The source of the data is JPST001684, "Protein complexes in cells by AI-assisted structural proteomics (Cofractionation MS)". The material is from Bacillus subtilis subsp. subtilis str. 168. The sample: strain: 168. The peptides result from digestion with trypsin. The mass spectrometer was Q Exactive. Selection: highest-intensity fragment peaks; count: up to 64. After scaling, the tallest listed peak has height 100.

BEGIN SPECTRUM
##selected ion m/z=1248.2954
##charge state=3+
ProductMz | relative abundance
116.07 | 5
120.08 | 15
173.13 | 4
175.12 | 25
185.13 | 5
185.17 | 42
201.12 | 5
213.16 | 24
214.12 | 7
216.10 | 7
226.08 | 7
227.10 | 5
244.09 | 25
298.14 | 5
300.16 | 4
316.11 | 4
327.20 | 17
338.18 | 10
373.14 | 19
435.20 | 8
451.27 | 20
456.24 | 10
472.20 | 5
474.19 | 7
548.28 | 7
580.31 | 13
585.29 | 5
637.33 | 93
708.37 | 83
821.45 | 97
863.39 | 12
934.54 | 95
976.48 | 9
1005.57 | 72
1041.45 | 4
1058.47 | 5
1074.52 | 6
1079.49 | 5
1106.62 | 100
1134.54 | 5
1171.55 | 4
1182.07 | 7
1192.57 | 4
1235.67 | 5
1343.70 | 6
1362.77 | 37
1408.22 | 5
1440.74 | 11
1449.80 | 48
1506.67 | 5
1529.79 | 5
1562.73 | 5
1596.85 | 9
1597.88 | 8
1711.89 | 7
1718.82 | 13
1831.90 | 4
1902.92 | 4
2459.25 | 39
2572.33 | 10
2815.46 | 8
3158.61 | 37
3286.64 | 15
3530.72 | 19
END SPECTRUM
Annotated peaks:
ion	m/z
F immonium	120.08
int SI-CO	173.13
y1	175.12
int LA	185.13
a2	185.17
int SI	201.12
b2	213.16
int VN	214.12
int TN	216.10
int NE-H2O	226.08
int NE	244.09
int DLA	300.16
int AED	316.11
b3	327.20
y2	338.18
int NEE	373.14
int RYD	435.20
y3	451.27
b4	456.24
int VNEE	472.20
int NEET	474.19
int IRYD	548.28
y4	580.31
b5	585.29
y5	637.33
y6	708.37
y7	821.45
y8	934.54
y9	1005.57
b9	1058.47
y10	1106.62
b10	1171.55
b20-H2O++	1182.07
y12	1362.77
b12	1440.74
y13	1449.80
y15	1711.89
b14	1718.82
b15	1831.90
y21	2459.25
y22	2572.33
y27	3158.61
y30	3530.72
Potential peptides:
  IVNEETNEELIRYDLAEDFSIE[Methyl]TAIIAGELYR	60%